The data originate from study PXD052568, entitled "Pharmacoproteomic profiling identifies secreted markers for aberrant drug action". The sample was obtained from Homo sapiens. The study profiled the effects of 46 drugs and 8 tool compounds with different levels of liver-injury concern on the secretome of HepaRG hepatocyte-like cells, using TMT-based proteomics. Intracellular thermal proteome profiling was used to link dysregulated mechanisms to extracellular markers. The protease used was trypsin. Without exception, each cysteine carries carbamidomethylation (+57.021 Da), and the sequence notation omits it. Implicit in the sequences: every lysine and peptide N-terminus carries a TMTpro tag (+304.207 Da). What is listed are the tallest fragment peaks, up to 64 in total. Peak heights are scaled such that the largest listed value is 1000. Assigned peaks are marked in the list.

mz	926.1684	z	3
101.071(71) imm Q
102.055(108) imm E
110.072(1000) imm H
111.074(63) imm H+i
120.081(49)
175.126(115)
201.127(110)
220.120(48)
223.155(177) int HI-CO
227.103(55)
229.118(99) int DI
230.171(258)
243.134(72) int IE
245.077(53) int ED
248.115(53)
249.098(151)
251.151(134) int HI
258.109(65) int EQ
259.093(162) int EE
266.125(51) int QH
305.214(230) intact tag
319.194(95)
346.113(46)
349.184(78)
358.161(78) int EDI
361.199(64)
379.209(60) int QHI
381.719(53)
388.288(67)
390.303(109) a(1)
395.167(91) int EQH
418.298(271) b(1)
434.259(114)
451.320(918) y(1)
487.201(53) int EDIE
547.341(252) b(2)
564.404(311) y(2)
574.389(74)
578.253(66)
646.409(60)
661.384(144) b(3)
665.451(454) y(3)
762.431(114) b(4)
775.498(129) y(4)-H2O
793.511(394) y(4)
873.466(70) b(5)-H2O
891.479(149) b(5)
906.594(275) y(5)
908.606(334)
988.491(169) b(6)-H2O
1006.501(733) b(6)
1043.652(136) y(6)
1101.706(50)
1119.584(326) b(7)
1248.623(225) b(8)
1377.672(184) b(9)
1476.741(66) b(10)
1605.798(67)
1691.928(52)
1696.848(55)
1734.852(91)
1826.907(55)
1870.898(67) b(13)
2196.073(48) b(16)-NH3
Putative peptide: LENTEDIEEVEQHIQTIK - almost certain, 99%
PTMs: only the fixed ones; Calculated mass: 2775.4787 Da; Error: +1.7 ppm; Cleavages seen: 16 of 17; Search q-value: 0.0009; Protein's organism: Homo sapiens; Measured neutral mass: 2775.483 Da; Order not fixed by the main ion series: E11-Q12